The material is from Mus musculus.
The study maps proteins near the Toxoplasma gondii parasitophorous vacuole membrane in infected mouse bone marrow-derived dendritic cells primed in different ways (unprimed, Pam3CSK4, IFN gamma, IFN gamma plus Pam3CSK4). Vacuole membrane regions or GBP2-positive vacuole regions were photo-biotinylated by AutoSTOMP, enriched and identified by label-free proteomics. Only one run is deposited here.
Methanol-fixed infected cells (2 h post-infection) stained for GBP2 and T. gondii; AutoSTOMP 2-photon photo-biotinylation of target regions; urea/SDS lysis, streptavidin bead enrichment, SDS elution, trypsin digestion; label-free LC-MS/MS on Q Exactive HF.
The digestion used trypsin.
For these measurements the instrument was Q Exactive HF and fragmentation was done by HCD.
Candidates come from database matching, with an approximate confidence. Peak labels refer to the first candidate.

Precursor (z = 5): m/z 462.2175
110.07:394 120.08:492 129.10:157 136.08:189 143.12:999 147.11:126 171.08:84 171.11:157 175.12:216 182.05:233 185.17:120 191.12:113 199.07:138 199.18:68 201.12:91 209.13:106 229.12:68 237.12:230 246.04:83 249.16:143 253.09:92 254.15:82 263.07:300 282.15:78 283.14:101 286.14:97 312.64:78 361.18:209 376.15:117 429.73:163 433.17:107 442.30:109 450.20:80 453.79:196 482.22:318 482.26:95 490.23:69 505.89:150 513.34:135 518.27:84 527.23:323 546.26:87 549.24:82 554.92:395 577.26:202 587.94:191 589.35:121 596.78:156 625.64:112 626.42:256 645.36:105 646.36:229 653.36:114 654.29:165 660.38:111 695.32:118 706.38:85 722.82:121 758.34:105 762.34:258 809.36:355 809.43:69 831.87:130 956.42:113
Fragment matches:
- 175.12: y1+ +R
- 361.18: y3+ +GE
- 490.23: y4+ +E
- 577.26: y5+ +S
- 762.34: y7+ +GQ
- 450.20: y8++ +H
- 956.42: y9+ +G
- 596.78: y11++ +HV
- 654.29: y12++ +D
- 722.82: y13++ +H
- 482.22: y13+++
- 758.34: y14++ +A
- 505.89: y14+++
- 831.87: y15++ +F
- 554.92: y15+++
- 587.94: y16+++ +V
- 625.64: y17+++ +L
- 171.11: b2+ +GL
- 286.14: b3+ +D
- 433.17: b4+ +M[+15.9949]
- 546.26: b5+ +L
- 482.26: b5-CH4SO+
- 143.12: a2+
- 518.27: a5+
- 201.12: internal-LD-CO
- 229.12: internal-LD
- 253.09: internal-HD
- 263.07: internal-DM[+15.9949]
- 376.15: internal-LDM[+15.9949]
- 110.07: immonium H
- 120.08: immonium F
Hits:
1. GLDM[+15.9949]LVFAHDHVGHGQSEGER [very high]
Formula: C97H147N31O33S; Calculated monoisotopic mass: 2306.0498 Da; Matched intensity: 57%; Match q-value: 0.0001; Source protein: Monoglyceride lipase (Mgll, O35678); Residues: 67-87; Species: Mus musculus; Precursor neutral mass: 2306.051 Da; Residues whose order the peaks leave open: G1-L2, H11-V12, G15-Q16, G19-E20